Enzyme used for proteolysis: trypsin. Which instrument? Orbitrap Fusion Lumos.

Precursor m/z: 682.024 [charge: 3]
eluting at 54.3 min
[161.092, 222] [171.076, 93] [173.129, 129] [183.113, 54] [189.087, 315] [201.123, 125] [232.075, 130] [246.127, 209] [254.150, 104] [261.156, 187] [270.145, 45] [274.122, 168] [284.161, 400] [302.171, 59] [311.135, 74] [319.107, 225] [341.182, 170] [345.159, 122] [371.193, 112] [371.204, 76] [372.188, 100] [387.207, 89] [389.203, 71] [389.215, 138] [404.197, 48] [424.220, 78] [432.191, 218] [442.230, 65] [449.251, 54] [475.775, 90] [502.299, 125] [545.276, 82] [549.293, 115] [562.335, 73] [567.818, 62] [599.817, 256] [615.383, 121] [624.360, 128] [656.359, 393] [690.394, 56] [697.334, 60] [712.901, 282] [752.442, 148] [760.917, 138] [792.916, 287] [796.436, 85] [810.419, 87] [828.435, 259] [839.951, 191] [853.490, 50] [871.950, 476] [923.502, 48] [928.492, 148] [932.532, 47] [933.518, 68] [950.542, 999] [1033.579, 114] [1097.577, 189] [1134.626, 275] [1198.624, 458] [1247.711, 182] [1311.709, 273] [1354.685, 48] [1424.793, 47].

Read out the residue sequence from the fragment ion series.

Precursor: m/z 682.024; charge: 3+; neutral mass: 2043.050 Da.

For the y series, read from the C-terminus and start from water plus a proton (19.018):
y2 261.156: +242.138 = tentatively E + L/I, or K + N, order unknown
y3 389.215: +128.059 = Q
y4 502.299: +113.084 = L/I
y5 615.383: +113.084 = L/I
y6 752.442: +137.059 = H
y7 853.490: +101.048 = T
y8 950.542: +97.052 = P
y9 1097.577: +147.035 = M(+15.99)
y10 1198.624: +101.047 = T
y11 1311.709: +113.085 = L/I
y12 1424.793: +113.084 = L/I
The whole peptide (MH+) lies 619.26 above the last y ion, matching an unassigned stretch

For the b series, read from the N-terminus and start from a proton (1.007):
b2 189.087: +188.080 = tentatively G + M, or S + T, order unknown
b3 302.171: +113.084 = L/I
b4 389.203: +87.032 = S

The complement of y 1424.793 lies 231.07 from b 389.203: tentatively A + C(+57.02), order unknown

Result: <188.080>LS<231.07>LLTM[Oxidation]PTHLLQ<242.138>, incomplete where a mass is shown. Any L could be I.

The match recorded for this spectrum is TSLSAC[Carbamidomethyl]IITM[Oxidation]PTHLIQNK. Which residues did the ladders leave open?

TS accounts for the 188.080 gap (calc. 188.080).
AC[Carbamidomethyl] accounts for the 231.07 gap (calc. 231.068).
NK accounts for the 242.138 gap (calc. 242.138).
Its calculated mass is 2043.049 Da, and the precursor gives 2043.050.

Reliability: 0.99
Peak assignments: y2 at 261.156 | y3 at 389.215 | y4 at 502.299 | y5 at 615.383 | y6 at 752.442 | y7 at 853.490 | y8 at 950.542 | y8^2 at 475.775 | y9 at 1097.577 | y9^2 at 549.293 | y10 at 1198.624 | y10^2 at 599.817 | y11 at 1311.709 | y11^2 at 656.359 | y12 at 1424.793 | y12^2 at 712.901 | y13^2 at 792.916 | y15^2 at 871.950 | y16^2 at 928.492 | b2 at 189.087 | b3 at 302.171 | b4 at 389.203 | b15^2 at 828.435 | y3-18 at 371.204 | y3-17 at 372.188 | y8-18 at 932.532 | y8-17 at 933.518 | y9-64 at 1033.579 | y10-64 at 1134.626 | y10-64^2 at 567.818 | y11-64 at 1247.711 | y11-64^2 at 624.360 | y13-64^2 at 760.917 | y15-64^2 at 839.951 | b2-18 at 171.076 | b3-18 at 284.161 | b4-18 at 371.193 | b5-18 at 442.230 | a2 at 161.092 | int(SL-28) at 173.129 | int(SL-18) at 183.113 | int(SL) at 201.123 | int(AC[Carbamidomethyl]) at 232.075 | int(C[Carbamidomethyl]I-28) at 246.127 | int(C[Carbamidomethyl]I) at 274.122 | int(SAC[Carbamidomethyl]) at 319.107 | int(AC[Carbamidomethyl]I) at 345.159 | int(C[Carbamidomethyl]II) at 387.207 | int(LSAC[Carbamidomethyl]) at 432.191 | int(PTHL) at 449.251 | int(PTHLI) at 562.335 | int(PTHLIQ) at 690.394